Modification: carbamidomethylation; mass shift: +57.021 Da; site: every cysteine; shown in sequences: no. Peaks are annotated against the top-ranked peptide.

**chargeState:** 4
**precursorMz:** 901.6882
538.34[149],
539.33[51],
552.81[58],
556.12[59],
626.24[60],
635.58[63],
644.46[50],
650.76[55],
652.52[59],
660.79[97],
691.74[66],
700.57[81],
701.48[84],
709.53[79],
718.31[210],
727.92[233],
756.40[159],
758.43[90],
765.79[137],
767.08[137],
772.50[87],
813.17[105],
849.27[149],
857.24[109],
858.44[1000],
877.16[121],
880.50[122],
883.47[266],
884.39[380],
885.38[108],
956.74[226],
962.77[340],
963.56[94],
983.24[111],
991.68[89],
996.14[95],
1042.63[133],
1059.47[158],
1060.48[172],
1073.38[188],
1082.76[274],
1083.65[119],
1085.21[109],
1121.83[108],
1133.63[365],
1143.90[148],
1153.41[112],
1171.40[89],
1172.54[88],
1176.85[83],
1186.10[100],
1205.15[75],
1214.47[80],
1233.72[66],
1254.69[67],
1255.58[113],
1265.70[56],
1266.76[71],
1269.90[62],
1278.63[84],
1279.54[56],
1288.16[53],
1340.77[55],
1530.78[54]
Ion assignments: 718.31 y6, 1233.72 y11, 1060.48 y28 3+, 652.52 b5, 1340.77 b11, 727.92 b12 2+ +N, 956.74 b16 2+, 1186.10 b20 2+, 1214.47 b21 2+ +G, 983.24 b17-H2O 2+
Candidate: MFFLIDK(me)VNAFNQDITALM(ox)QGEETVGEEDIR
Probability correct: 0.25
Not ruled out: MFFLID(me)KVNAFNQDITALM(ox)QGEETVGEEDIR - 0.10; something unlisted - 0.65
The site of the modification is ambiguous.

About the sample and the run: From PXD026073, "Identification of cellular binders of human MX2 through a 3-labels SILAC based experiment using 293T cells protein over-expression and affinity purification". The origin of the sample is Homo sapiens. Experimental condition: strain: 293T; material: cell lysate; extract: streptavidin affinity purification. Digestion: trypsin. MS used: LTQ Orbitrap Velos. Low-resolution MS/MS; allow 0.5 m/z on fragment masses.